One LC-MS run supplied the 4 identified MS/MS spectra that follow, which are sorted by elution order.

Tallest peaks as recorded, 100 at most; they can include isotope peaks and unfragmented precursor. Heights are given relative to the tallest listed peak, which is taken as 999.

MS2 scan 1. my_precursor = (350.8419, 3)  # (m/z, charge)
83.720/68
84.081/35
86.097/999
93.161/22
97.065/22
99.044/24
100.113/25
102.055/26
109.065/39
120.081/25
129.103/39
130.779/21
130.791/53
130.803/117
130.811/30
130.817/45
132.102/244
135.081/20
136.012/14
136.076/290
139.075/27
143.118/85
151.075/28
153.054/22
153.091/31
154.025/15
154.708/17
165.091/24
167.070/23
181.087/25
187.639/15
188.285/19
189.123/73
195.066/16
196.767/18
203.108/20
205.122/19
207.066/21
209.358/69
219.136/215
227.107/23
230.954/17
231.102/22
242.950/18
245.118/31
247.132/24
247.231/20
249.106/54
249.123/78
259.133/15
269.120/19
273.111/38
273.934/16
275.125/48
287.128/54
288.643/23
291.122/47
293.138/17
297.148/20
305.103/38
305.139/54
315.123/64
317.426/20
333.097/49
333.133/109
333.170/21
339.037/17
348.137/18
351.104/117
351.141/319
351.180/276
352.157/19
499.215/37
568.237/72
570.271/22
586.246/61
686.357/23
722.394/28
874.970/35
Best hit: HHSHSYIGL
Probability correct: 98%
Modified residues: none | Mass error: -0.4 ppm | Cleavages seen: 5 of 8 | Taxon: Homo sapiens
Marked peaks: 86.097 (Imm-L/I) | 132.102 (y1) | 136.076 (Imm-Y) | 189.123 (y2) | 247.132 (a2) | 275.125 (b2) | 499.215 (b4) | 568.237 (b5-H2O) | 586.246 (b5)

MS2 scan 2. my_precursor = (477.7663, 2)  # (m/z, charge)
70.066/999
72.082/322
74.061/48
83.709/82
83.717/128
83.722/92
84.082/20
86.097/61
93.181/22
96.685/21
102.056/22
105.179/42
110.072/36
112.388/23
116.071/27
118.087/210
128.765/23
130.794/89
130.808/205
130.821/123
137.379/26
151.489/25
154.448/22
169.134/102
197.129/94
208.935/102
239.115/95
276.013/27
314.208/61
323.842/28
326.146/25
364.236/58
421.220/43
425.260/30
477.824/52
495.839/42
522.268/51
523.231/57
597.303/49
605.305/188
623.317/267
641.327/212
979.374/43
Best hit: THSLTTPVV
Probability correct: 99%
Modified residues: none | Mass error: -0.2 ppm | Cleavages seen: 4 of 8 | Taxon: Homo sapiens
Marked peaks: 70.066 (Imm-P) | 72.082 (Imm-V) | 74.061 (a1) | 86.097 (Imm-L/I) | 110.072 (Imm-H) | 118.087 (y1) | 169.134 (int PV-CO) | 197.129 (int PV) | 239.115 (b2) | 314.208 (y3) | 326.146 (b3) | 421.220 (b4-H2O) | 522.268 (b5-H2O) | 623.317 (b6-H2O) | 641.327 (b6)

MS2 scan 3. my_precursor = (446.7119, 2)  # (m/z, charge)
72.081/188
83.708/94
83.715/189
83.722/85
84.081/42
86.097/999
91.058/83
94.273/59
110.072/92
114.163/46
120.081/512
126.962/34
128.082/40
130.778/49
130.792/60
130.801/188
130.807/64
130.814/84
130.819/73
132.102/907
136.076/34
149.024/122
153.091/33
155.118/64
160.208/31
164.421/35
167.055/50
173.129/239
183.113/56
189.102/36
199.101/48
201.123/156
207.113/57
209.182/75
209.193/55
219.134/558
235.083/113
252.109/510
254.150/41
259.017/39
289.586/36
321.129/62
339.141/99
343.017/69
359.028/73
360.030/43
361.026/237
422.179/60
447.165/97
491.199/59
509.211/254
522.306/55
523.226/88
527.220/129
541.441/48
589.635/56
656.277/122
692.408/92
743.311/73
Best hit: NHSTSFSL
Probability correct: 99%
Modified residues: none | Mass error: +0.7 ppm | Cleavages seen: 5 of 7 | Taxon: Homo sapiens
Marked peaks: 86.097 (Imm-L/I) | 110.072 (Imm-H) | 120.081 (Imm-F) | 132.102 (y1) | 201.123 (y2-H2O) | 219.134 (y2) | 235.083 (b2-NH3) | 252.109 (b2) | 321.129 (b3-H2O) | 339.141 (b3) | 422.179 (b4-H2O) | 509.211 (b5-H2O) | 527.220 (b5) | 656.277 (b6-H2O) | 743.311 (b7-H2O)

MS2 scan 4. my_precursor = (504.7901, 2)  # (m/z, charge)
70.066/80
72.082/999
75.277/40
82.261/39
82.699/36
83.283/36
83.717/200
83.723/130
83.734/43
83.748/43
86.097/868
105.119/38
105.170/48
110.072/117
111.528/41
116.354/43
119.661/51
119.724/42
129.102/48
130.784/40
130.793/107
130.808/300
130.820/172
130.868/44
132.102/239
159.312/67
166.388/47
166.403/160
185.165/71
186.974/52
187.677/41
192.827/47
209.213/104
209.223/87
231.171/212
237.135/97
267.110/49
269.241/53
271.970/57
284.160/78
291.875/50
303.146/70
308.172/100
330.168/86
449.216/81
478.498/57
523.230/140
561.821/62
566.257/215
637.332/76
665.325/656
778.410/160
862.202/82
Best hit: VHAEEVIVL
Probability correct: 99%
Modified residues: none | Mass error: +0.5 ppm | Cleavages seen: 6 of 8 | Taxon: Homo sapiens
Marked peaks: 72.082 (Imm-V) | 86.097 (Imm-L/I) | 110.072 (Imm-H) | 132.102 (y1) | 231.171 (y2) | 237.135 (b2) | 308.172 (b3) | 566.257 (b5) | 637.332 (a6) | 665.325 (b6) | 778.410 (b7)

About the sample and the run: Source organism: Homo sapiens. Sample conditions: material: leukemic blasts; clinical group: acute myeloid leukemia; extract: MHC class I peptides. Note that the peptides were measured with no protease digestion. Tandem mass spectra were obtained on Q Exactive HF.